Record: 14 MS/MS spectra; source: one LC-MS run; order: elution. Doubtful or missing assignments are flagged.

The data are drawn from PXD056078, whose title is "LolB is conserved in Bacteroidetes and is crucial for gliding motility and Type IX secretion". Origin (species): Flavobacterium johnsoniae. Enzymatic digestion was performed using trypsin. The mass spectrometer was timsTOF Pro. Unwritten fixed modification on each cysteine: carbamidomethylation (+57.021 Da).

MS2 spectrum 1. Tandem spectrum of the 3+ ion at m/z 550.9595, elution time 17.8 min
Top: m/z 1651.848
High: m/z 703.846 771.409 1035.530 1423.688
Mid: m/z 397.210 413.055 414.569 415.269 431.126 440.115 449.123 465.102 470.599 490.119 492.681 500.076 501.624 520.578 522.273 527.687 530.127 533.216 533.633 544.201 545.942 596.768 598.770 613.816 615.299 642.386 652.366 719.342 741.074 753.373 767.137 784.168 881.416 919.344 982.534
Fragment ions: [(753.373, "y6+"), (881.416, "y7+ +Q"), (1423.688, "y12+"), (642.386, "b6+"), (596.768, "y10-NH3++"), (703.846, "y12-NH3++"), (982.534, "b9-NH3+")]
Suggested sequence: VKLTAEQQTMMDKK, 90%
Modifications: none
Mass error: +5.2 ppm
Taxon: Flavobacterium johnsoniae

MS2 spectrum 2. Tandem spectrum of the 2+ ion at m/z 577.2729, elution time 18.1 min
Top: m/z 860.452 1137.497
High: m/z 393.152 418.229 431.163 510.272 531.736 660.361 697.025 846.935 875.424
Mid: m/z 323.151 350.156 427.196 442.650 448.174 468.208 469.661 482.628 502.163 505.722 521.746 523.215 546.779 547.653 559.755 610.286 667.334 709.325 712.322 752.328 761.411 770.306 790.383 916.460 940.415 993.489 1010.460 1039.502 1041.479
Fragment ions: [(418.229, "y4+"), (660.361, "y6+ +EI"), (761.411, "y7+ +T")]
Suggested sequence: YDNTEIVGDK, 90%
Modifications: none
Mass error: +1.2 ppm
Taxon: Flavobacterium johnsoniae

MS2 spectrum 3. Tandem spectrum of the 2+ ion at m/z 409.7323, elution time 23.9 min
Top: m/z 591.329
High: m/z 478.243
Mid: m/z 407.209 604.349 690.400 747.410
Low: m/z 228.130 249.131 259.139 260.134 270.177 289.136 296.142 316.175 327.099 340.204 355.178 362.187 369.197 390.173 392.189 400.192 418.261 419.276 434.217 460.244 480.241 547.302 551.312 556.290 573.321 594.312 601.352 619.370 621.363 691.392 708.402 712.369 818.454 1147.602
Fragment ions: [(407.209, "y3+ +MTR"), (478.243, "y4+ +A"), (591.329, "y5+ +L"), (690.400, "y6+ +V"), (747.410, "y7+ +G"), (228.130, "b3+ +AGV"), (259.139, "y2-NH3+"), (390.173, "y3-NH3+"), (573.321, "y5-H2O+"), (818.454, "parent+")]
Suggested sequence: AGVLAMTR, 99%
Modifications: none
Mass error: +2.5 ppm

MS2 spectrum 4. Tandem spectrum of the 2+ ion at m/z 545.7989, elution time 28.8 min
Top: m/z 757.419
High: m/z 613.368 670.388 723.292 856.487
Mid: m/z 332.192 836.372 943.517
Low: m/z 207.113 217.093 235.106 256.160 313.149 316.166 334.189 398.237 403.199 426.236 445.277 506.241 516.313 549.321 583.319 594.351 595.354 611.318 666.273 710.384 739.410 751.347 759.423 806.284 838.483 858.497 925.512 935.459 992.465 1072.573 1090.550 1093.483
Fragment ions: [(332.192, "y4+"), (445.277, "y5+ +I"), (516.313, "y6+ +A"), (613.368, "y7+ +P"), (670.388, "y8+ +G"), (757.419, "y9+ +S"), (856.487, "y10+ +V"), (943.517, "y11+ +S"), (235.106, "b2+ +FS"), (739.410, "y9-H2O+"), (838.483, "y10-H2O+"), (925.512, "y11-H2O+"), (316.166, "b3-H2O+"), (403.199, "b4-H2O+"), (207.113, "a2+"), (313.149, "internal SGPA")]
Suggested sequence: FSVSGPAIGGAK, 99%
Modifications: none
Mass error: +1.3 ppm
Another precursor seems to contribute: VGVLGCMAER/2 at m/z 546.27, with y4+ 506.241, y5+ 666.273, y6+ 723.292, y7+ 836.372, y9+ 992.465

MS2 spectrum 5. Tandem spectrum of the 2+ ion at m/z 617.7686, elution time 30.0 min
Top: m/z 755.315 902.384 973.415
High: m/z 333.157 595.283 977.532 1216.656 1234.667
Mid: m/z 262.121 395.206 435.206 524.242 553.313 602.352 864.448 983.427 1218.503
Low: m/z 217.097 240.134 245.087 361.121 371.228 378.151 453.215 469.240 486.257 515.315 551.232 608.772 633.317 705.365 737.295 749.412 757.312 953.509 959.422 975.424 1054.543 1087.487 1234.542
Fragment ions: [(395.206, "y3+ +YGR"), (524.242, "y4+ +E"), (595.283, "y5+ +A"), (755.315, "y6+ +C"), (902.384, "y7+ +F"), (973.415, "y8+ +A"), (262.121, "b2+ +FN"), (333.157, "b3+ +A"), (737.295, "y6-H2O+"), (608.772, "parent-H2O++"), (361.121, "internal CAE")]
Suggested sequence: FNAFCAEYGR, 99%
Modifications: only the fixed ones
Mass error: -0.8 ppm
Taxon: Flavobacterium johnsoniae
Another precursor seems to contribute: EKLDFSPASIK/2 at m/z 617.84, with b3+ 371.228, b4+ 486.257, y6+ 602.352, y8+ 864.448, y9+ 977.532

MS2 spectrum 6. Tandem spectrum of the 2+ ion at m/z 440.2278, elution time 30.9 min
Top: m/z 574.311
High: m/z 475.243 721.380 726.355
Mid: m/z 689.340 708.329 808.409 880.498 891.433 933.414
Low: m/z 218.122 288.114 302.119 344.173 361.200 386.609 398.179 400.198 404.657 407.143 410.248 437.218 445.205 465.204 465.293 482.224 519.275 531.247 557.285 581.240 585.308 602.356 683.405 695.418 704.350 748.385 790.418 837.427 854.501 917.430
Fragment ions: [(361.200, "y2+ +WR"), (475.243, "y3+ +N"), (574.311, "y4+ +V"), (721.380, "y5+ +F"), (808.409, "y6+ +S"), (344.173, "y2-NH3+"), (557.285, "y4-NH3+"), (704.350, "y5-NH3+"), (400.198, "internal VNW")]
Suggested sequence: ASFVNWR, 99%
Modifications: none
Mass error: +1.3 ppm

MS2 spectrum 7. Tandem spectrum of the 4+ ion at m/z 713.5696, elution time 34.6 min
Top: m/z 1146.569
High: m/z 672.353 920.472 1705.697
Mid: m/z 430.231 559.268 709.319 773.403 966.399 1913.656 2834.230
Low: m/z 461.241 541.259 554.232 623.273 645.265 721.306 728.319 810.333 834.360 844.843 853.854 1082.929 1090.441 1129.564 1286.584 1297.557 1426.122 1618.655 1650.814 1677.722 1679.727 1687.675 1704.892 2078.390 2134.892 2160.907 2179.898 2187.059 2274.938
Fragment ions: [(430.231, "y4+"), (559.268, "y5+ +E"), (672.353, "y6+ +L"), (773.403, "y7+ +T"), (920.472, "y8+ +F"), (1146.569, "y10+ +PE"), (623.273, "b5+"), (1286.584, "b11+"), (1618.655, "b14+ +CDG"), (1705.697, "b15+ +S"), (966.399, "b17++ +PE"), (2179.898, "b19+ +FT"), (1090.441, "b19++"), (541.259, "y5-H2O+"), (1687.675, "b15-H2O+"), (844.843, "b15-NH3++"), (2274.938, "b20-H2O+"), (709.319, "parent-NH3++++"), (1426.122, "parent++")]
Suggested sequence: SYKDEPAAHWTCDGSPEFTLEPADK, 90%
Modifications: only the fixed ones
Mass error: +1.8 ppm

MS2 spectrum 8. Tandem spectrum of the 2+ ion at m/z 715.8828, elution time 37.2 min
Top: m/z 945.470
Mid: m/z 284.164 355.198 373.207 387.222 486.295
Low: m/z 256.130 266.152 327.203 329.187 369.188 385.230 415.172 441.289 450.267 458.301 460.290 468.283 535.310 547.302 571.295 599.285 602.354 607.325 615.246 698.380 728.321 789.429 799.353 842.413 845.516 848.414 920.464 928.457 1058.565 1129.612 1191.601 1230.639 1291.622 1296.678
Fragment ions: [(602.354, "y6+"), (848.414, "y8+ +MD"), (945.470, "y9+ +P"), (1058.565, "y10+ +I"), (1129.612, "y11+ +A"), (1230.639, "y12+ +T"), (373.207, "b4+"), (486.295, "b5+ +I"), (329.187, "y3-H2O+"), (928.457, "y9-NH3+"), (284.164, "b3-H2O+"), (355.198, "b4-H2O+"), (468.283, "b5-H2O+"), (458.301, "a5+"), (387.222, "internal TTAI"), (599.285, "internal PMDAAL")]
Suggested sequence: VTTAIPMDAALEAK, 90%
Modifications: none
Mass error: +1.7 ppm
Taxon: Flavobacterium johnsoniae

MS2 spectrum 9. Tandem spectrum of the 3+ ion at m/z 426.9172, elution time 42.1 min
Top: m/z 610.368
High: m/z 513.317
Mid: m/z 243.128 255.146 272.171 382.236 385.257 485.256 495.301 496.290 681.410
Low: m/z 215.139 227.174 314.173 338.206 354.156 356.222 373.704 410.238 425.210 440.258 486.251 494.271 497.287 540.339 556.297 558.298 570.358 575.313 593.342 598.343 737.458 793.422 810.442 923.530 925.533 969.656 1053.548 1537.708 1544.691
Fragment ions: [(272.171, "y2+ +PR"), (385.257, "y3+ +L"), (513.317, "y4+ +Q"), (610.368, "y5+ +P"), (681.410, "y6+ +A"), (810.442, "y7+ +E"), (923.530, "y8+ +L"), (227.174, "b2+ +IL"), (356.222, "b3+ +E"), (598.343, "b5+ +LE"), (255.146, "y2-NH3+"), (495.301, "y4-H2O+"), (496.290, "y4-NH3+"), (593.342, "y5-NH3+"), (793.422, "y7-NH3+"), (338.206, "b3-H2O+"), (314.173, "internal LEA"), (410.238, "internal APQL")]
Suggested sequence: ILELEAPQLPR, 99%
Modifications: none
Mass error: -3.6 ppm

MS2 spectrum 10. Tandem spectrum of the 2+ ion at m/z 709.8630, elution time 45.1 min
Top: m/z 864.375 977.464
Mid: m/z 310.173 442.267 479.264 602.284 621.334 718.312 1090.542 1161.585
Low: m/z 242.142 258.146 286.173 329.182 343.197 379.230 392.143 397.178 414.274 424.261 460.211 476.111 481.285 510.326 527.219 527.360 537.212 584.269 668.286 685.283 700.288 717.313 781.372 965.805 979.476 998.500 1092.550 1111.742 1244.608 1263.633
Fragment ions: [(310.173, "y2+ +YK"), (602.284, "y4+ +EY"), (717.313, "y5+ +D"), (864.375, "y6+ +F"), (977.464, "y7+ +I"), (1090.542, "y8+ +I"), (1161.585, "y9+ +A"), (258.146, "b3+ +GVT"), (329.182, "b4+ +A"), (442.267, "b5+ +I"), (584.269, "y4-H2O+"), (700.288, "y5-NH3+"), (1244.608, "y10-H2O+"), (424.261, "b5-H2O+"), (414.274, "a5+"), (392.143, "internal FDE")]
Suggested sequence: GVTAIIFDEYYK, 99%
Modifications: none
Mass error: -1.0 ppm

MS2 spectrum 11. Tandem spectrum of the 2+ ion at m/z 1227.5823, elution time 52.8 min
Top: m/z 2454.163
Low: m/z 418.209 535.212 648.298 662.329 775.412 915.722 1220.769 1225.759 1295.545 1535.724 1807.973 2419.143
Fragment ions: [(418.209, "y4+"), (662.329, "y6+ +PF"), (775.412, "y7+ +L"), (535.212, "b4+"), (648.298, "b5+ +I"), (2454.163, "parent+")]
Suggested sequence: YNQEITTAGGESLWELPFADGR, 60% / something else, 40%

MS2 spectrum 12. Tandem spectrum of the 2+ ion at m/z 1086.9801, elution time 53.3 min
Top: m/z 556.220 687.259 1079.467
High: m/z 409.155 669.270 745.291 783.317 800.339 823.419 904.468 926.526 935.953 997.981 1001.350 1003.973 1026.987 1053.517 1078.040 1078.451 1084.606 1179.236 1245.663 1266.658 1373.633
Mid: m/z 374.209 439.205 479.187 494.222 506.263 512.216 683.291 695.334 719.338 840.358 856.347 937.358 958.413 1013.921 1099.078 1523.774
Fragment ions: [(823.419, "y7+"), (1373.633, "y12+"), (409.155, "b3+ +YMN"), (556.220, "b4+ +F"), (687.259, "b5+ +M"), (800.339, "b6+ +I"), (958.413, "b8+ +GT"), (783.317, "b6-NH3+"), (840.358, "b7-NH3+"), (1078.451, "parent-NH3++")]
Suggested sequence: YMNFMIGTYNDMFNGNLK, 90%
Modifications: none
Mass error: -1.0 ppm
Taxon: Flavobacterium johnsoniae

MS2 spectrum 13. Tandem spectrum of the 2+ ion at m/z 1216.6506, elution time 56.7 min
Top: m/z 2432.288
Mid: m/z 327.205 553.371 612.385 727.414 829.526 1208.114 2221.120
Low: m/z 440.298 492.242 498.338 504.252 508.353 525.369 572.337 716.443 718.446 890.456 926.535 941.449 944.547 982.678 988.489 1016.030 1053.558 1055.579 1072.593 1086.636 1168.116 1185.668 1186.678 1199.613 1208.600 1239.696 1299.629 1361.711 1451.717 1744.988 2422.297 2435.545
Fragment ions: [(498.338, "y4+"), (612.385, "y5+ +N"), (727.414, "y6+ +D"), (890.456, "y7+ +Y"), (1053.558, "y17++"), (327.205, "b3+ +VIN"), (553.371, "b5+ +LL"), (716.443, "b6+ +Y"), (829.526, "b7+ +I"), (944.547, "b8+ +D"), (1072.593, "b9+ +Q"), (1185.668, "b10+ +L"), (988.489, "y8-NH3+"), (926.535, "b8-H2O+"), (1055.579, "b9-NH3+"), (1208.114, "parent-NH3++"), (2432.288, "parent+")]
Suggested sequence: VINLLYIDQLNQDYDNPILR, 99%
Modifications: none
Mass error: +4.9 ppm

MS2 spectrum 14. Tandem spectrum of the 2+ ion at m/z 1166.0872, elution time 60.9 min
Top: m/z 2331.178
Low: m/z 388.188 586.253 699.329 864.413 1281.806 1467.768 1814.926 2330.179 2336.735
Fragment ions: [(1467.768, "y12+"), (1814.926, "y15+ +SIF"), (388.188, "b3+ +(-17.03)-QYI"), (864.413, "b7+"), (586.253, "b5-H2O+"), (699.329, "b6-H2O+"), (2331.178, "parent+")]
Suggested sequence: (-17.03)-QYIESIFPFSNVKPEFFQK, 60% / something else, 40%